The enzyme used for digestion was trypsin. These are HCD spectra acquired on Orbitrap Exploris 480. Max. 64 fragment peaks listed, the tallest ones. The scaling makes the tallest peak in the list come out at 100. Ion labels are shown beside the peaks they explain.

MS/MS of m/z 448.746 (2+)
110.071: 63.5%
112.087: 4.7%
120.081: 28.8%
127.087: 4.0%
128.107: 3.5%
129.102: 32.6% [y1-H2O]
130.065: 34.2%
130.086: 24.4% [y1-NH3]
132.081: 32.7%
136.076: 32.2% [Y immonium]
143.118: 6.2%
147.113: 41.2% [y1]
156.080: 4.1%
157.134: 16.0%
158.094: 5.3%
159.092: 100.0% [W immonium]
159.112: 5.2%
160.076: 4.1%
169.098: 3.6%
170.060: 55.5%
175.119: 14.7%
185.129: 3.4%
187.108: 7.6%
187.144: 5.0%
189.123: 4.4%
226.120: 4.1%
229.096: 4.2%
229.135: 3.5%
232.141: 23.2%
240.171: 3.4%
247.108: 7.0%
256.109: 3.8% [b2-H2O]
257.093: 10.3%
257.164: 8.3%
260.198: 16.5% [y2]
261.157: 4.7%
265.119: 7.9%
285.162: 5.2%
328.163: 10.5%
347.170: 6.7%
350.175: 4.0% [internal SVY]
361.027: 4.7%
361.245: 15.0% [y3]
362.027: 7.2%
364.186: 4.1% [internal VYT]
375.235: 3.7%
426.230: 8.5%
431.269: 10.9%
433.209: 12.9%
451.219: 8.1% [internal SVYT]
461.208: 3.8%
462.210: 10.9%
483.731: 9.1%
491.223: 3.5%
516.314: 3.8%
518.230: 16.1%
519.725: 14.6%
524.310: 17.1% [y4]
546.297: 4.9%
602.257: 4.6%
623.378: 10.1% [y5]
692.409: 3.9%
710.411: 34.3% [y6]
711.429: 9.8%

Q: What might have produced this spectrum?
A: WSVYTIK
P(correct): 99%

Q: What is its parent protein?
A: Protoporphyrinogen oxidase (A0A8R2QV27), residues 228 to 234; the same sequence is also encoded elsewhere (other genes: 1).